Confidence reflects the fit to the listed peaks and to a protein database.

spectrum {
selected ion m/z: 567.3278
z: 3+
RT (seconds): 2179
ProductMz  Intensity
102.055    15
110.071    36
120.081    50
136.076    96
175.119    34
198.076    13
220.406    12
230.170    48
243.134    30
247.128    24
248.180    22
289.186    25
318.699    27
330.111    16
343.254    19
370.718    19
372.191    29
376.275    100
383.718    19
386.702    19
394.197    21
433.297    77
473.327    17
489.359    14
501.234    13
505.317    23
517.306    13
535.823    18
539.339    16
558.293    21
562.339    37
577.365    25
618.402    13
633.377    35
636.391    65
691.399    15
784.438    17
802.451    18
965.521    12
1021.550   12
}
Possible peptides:
* (tmt)-AGIETTYVPYK(tmt) [firm, 98%]
Precursor error: +1.0 ppm
Explained intensity: 36%
Backbone bonds with an ion: 5 of 10
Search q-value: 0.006
Order not shown by the fragments: A1-T6
Peaks accounted for: y1 at 376.275, imm. Y at 136.076, y3 at 636.391, intact tag at 230.170, y3^2 at 318.699, b6 at 802.451, b6-H2O at 784.438, y2 at 539.339, imm. E at 102.055, b7 at 965.521

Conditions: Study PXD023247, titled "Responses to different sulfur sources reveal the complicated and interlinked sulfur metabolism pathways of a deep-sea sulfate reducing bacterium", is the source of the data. The biological material was derived from Oceanidesulfovibrio marinus. The protease used was trypsin. Data were collected with HCD fragmentation on Q Exactive Plus.